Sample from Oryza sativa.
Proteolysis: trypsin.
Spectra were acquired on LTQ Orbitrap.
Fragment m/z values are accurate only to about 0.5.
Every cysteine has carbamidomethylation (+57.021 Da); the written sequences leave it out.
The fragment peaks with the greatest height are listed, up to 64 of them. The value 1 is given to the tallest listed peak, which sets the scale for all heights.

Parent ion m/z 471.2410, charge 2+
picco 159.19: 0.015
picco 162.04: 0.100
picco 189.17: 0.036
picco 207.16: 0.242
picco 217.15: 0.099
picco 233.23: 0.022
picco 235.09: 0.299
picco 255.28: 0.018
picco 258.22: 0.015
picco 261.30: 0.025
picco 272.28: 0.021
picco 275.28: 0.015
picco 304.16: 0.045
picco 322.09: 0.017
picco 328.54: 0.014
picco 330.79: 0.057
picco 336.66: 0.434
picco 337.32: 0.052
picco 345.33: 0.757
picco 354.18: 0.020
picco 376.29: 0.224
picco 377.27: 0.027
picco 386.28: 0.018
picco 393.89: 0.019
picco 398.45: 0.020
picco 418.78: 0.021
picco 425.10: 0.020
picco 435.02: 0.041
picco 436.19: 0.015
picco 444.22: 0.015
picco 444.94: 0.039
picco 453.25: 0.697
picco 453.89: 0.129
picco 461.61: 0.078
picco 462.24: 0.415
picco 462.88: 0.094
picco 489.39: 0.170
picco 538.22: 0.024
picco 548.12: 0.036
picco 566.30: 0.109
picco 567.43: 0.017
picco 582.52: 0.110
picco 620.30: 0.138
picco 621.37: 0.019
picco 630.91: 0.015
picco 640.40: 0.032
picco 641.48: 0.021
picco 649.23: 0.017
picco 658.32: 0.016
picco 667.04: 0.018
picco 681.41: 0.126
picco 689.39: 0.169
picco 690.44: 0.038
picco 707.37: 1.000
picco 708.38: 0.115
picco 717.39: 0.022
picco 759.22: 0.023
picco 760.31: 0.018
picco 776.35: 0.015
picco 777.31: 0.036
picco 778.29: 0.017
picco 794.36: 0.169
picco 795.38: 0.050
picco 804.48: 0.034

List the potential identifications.
FSSMLTQK [firm]

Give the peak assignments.
- a(2), 207.16
- b(2)-H2O, 217.15
- b(2), 235.09
- b(3)-H2O, 304.16
- y(6)-H2O++, 345.33
- y(6)++, 354.18
- y(3), 376.29
- y(3) isotope, 377.27
- b(4), 453.25
- precursor-H2O++, 462.24
- y(4), 489.39
- b(5), 566.30
- b(5) isotope, 567.43
- y(5), 620.30
- y(5) isotope, 621.37
- y(6)-H2O, 689.39
- y(6), 707.37
- y(6) isotope, 708.38
- y(7), 794.36
- b(7), 795.38